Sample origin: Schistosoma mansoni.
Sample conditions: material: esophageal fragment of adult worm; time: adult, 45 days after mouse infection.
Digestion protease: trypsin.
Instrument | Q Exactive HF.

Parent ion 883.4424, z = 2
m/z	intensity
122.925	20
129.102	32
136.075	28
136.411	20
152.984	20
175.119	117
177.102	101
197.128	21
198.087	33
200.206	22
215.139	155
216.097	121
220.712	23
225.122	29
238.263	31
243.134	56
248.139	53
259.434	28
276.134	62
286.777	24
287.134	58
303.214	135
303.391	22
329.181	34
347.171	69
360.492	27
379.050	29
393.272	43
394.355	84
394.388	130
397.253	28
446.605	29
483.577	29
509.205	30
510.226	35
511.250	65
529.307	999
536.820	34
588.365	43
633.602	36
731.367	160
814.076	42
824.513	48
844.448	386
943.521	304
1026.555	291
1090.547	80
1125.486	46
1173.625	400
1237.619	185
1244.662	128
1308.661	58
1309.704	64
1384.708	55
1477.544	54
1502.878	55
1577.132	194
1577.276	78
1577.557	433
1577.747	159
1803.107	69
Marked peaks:
ion	m/z
y1 +R	175.119
y2 +K	303.214
y4 +PE	529.307
y6 +SD	731.367
y7 +L	844.448
y8 +V	943.521
y9 +M[+15.9949]	1090.547
y10 +F	1237.619
y11 +A	1308.661
b2 +EI	243.134
y9-CH4SO	1026.555
y10-CH4SO	1173.625
y11-CH4SO	1244.662
b2-H2O	225.122
b5-H2O	511.250
a2	215.139
int SQ-H2O	198.087
int SQ	216.097
int SQA	287.134
int ISQ	329.181
int QAF	347.171
Matches: {"EISQAFM[+15.9949]VLSDPEKR": "99%"}
Modifications: oxidation on M7; Theoretical neutral mass: 1764.8716 Da; Mass error: -0.8 ppm; Explained intensity: 62%; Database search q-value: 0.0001; Source protein: Putative hsp40, subfamily A, members 1,2,4 (G4V805); Species: Schistosoma mansoni